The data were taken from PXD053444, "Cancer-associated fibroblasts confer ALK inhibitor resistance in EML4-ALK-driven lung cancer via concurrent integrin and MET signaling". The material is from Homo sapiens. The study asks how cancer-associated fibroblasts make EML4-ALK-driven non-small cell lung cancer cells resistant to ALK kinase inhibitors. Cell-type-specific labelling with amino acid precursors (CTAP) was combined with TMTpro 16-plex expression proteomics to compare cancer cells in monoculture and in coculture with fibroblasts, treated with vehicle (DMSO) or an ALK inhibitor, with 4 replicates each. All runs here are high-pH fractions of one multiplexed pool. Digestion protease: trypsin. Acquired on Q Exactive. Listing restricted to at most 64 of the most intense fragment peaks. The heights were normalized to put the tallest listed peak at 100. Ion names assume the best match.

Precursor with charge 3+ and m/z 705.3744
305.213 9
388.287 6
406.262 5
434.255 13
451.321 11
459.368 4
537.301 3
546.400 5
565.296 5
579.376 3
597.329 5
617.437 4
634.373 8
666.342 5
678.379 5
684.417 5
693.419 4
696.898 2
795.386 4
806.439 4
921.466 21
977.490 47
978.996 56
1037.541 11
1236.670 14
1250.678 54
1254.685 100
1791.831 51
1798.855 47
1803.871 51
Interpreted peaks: y1 at 451.321, y2 at 579.376, y3 at 693.419, y7²⁺ at 597.329, b1 at 434.255, b2 at 565.296, b3 at 678.379, b4 at 806.439, b5 at 921.466, a1 at 406.262, a2 at 537.301, whole tag at 305.213
Putative peptide: [TMTpro]-EMLQDRESQNQK[TMTpro] (near certain, 99%)
Modified residues: a TMTpro tag on the N-terminus and a TMTpro tag on K12
Chemical formula: C75[13C]14H150N22[15N]4O30S
Calculated monoisotopic mass: 2113.1083 Da
Precursor error: -3.3 ppm
Explained intensity: 16%
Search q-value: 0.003
Taxon: Homo sapiens
Residues whose order the peaks leave open: R6-Q9